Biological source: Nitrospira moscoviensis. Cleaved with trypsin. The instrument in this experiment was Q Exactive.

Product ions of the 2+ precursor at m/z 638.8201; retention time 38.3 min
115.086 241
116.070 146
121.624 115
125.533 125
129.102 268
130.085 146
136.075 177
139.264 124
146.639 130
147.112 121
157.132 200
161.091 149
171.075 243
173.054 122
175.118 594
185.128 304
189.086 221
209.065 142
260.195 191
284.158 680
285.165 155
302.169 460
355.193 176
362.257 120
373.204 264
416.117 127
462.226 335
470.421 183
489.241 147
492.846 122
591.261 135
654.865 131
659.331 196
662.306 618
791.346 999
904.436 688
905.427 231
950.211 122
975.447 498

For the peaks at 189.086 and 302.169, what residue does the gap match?
The residue mass of leucine or isoleucine (L/I) is 113.084, which matches the gap of 113.083.

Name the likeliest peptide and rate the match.
STLALEAESAER
Probability correct: 99%

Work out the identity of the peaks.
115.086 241 ?
116.070 146 ?
121.624 115 ?
125.533 125 ?
129.102 268 ?
130.085 146 ?
136.075 177 ?
139.264 124 ?
146.639 130 ?
147.112 121 ?
157.132 200 int LA-28
161.091 149 a2
171.075 243 b2-18
173.054 122 ?
175.118 594 y1
185.128 304 int LA
189.086 221 b2
209.065 142 ?
260.195 191 ?
284.158 680 b3-18
285.165 155 ?
302.169 460 b3
355.193 176 b4-18
362.257 120 ?
373.204 264 b4
416.117 127 ?
462.226 335 y4
470.421 183 ?
489.241 147 ?
492.846 122 ?
591.261 135 y5
654.865 131 ?
659.331 196 ?
662.306 618 y6
791.346 999 y7
904.436 688 y8
905.427 231 ?
950.211 122 ?
975.447 498 ?

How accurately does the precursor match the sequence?
Theoretical m/z 638.8226; mass error -3.9 ppm.

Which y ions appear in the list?
y1, y4, y5, y6, y7 and y8.

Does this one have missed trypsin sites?
No, none.